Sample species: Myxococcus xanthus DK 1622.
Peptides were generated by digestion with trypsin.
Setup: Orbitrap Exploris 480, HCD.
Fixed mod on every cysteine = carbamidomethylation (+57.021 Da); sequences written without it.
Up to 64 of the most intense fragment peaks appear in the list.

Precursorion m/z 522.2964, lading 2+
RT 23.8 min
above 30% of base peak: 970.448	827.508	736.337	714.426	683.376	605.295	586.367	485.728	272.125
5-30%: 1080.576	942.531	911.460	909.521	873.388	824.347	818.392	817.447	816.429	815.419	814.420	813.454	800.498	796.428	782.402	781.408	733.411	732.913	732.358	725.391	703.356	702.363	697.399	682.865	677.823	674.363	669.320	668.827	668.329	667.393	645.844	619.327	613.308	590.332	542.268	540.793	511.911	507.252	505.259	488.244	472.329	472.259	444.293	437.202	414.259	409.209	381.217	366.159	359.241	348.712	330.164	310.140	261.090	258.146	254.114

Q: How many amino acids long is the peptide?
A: The peptide has 9 residues.

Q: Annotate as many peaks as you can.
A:
359.241,y3
472.329,y4
586.367,y5
714.426,y6
827.508,y7
414.259,y7^2
942.531,y8
330.164,b3
697.399,y6-17
668.329,b6-17
781.408,b7-17

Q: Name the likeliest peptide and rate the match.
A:
1) TDIQNLIAR | 99%

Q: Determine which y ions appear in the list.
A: y3, y4, y5, y6, y7 and y8.

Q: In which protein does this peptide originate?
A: ATP-dependent helicase, DEAD/DEAH-box family (dedA, Q1D015), residues 214 to 222.

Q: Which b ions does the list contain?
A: b3.

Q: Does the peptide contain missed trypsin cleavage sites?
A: There are none.